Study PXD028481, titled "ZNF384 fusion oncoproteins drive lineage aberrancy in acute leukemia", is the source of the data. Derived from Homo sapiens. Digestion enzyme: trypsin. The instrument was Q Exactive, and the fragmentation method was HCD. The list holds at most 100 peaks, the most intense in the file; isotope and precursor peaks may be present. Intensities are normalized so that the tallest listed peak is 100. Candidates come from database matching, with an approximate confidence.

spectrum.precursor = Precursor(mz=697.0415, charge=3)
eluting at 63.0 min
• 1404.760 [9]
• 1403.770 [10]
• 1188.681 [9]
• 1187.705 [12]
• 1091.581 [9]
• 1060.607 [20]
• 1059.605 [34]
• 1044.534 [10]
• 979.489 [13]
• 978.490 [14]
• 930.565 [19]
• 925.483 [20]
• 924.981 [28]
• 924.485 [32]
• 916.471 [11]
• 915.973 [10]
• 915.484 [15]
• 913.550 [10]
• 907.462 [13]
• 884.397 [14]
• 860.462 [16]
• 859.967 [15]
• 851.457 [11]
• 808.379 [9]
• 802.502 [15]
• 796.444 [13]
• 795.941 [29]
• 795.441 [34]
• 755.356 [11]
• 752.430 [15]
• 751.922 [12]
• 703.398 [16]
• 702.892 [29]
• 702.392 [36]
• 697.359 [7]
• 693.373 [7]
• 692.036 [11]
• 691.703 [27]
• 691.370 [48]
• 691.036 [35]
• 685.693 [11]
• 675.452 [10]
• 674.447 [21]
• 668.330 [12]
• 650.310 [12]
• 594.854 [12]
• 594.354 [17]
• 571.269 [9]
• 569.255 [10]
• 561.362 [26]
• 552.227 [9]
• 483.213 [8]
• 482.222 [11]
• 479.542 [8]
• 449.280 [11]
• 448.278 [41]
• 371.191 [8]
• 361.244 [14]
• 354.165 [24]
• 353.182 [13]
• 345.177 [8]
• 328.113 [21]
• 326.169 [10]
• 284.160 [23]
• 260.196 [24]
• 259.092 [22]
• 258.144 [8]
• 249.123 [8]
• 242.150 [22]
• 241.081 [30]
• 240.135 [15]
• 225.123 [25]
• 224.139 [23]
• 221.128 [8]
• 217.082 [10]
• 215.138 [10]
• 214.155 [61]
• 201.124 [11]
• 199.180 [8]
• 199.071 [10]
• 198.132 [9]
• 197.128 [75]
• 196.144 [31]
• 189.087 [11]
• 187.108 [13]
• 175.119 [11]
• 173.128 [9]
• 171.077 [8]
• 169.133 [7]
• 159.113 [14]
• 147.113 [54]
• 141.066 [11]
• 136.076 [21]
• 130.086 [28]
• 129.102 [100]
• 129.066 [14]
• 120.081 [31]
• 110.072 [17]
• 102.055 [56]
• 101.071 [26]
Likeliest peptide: QLEESVSEKEQQLLSTLK (prob. 99%)
Mods: none
Matched intensity: 80%
Backbone bonds with an ion: 15 of 17
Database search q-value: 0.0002
Observed mass: 2088.103 Da
Residues whose order the peaks leave open: Q1-L2, S7-E8
Peak identities: y1 +K = 147.113, y2 +L = 260.196, y3 +T = 361.244, y4 +S = 448.278, y5 +L = 561.362, y6 +L = 674.447, y7 +Q = 802.502, y8 +Q = 930.565, y9 +E = 1059.605, y10 +K = 1187.705, y10(2+) = 594.354, y12 +SE = 1403.770, y12(2+) = 702.392, y13(2+) +V = 751.922, y14(2+) +S = 795.441, y15(2+) +E = 859.967, y16(2+) +E = 924.485, b2 +QL = 242.150, b3 +E = 371.191, y1-H2O = 129.102, y1-NH3 = 130.086, y15-NH3(2+) = 851.457, y16-H2O(2+) = 915.484, y16-NH3(2+) = 915.973, b2-H2O = 224.139, b2-NH3 = 225.123, b3-H2O = 353.182, b3-NH3 = 354.165, b4-H2O = 482.222, b4-NH3 = 483.213, b5-H2O = 569.255, b6-H2O = 668.330, b7-H2O = 755.356, b8-H2O = 884.397, b10-H2O(2+) = 571.269, a1 = 101.071, a2 = 214.155, precursor-H2O(3+) = 691.036, int SV-CO = 159.113, int ST-H2O = 171.077, int LS-CO = 173.128, int SV = 187.108, int ST = 189.087, int TL-H2O = 197.128, int ES-H2O = 199.071, int LS = 201.124, int TL = 215.138, int ES = 217.082, int EK-H2O = 240.135, int EE-H2O = 241.081, int EK = 258.144, int EE = 259.092, int SEK = 345.177, immonium E = 102.055, int TL-H2O iso1 = 198.132, y4 iso1 = 449.280, y10(2+) iso1 = 594.854, y6 iso1 = 675.452, precursor-H2O(3+) iso1 = 691.370, precursor-H2O(3+) iso2 = 691.703, precursor-H2O(3+) iso3 = 692.036, y12(2+) iso1 = 702.892, y12(2+) iso2 = 703.398, y13(2+) iso1 = 752.430, y14(2+) iso1 = 795.941, y14(2+) iso2 = 796.444, y15(2+) iso1 = 860.462, y16-NH3(2+) iso1 = 916.471, y16(2+) iso1 = 924.981, y16(2+) iso2 = 925.483, y9 iso1 = 1060.607